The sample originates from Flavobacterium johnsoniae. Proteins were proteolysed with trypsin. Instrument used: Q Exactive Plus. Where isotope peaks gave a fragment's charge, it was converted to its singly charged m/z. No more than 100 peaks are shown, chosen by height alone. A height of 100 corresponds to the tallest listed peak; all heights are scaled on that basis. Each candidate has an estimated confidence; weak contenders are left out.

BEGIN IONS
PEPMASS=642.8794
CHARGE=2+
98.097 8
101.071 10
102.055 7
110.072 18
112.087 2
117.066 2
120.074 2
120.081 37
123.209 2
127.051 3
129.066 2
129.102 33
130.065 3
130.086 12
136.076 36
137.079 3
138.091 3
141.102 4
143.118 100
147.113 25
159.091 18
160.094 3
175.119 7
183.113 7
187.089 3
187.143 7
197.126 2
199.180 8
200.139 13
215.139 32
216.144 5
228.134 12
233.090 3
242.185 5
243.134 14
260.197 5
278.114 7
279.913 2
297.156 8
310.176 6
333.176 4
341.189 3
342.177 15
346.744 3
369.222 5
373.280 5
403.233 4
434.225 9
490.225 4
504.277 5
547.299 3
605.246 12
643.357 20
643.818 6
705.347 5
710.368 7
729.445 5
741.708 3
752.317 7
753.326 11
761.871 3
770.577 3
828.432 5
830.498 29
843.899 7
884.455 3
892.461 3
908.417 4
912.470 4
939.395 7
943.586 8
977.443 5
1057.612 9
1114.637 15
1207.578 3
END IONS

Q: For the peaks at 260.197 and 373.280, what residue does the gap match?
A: Delta = 113.083; match: leucine or isoleucine (L/I) (residue mass 113.084).

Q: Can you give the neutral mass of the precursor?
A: 1283.744 Da; that is (m/z − 1.00728) times 2.

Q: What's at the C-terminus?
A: K (lysine).

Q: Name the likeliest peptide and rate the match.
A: (+57.02)-LGNITDQIILK
Posterior probability: 85%
Alternatives: anything else, probability 15%

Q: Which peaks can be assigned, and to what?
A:
147.113  y1
260.197  y2
373.280  y3
729.445  y6
830.498  y7
943.586  y8
1057.612  y9
1114.637  y10
228.134  b2
342.177  b3
912.470  b8
129.102  y1-H2O
130.086  y1-NH3
242.185  y2-H2O
143.118  a1
200.139  a2
101.071  immonium Q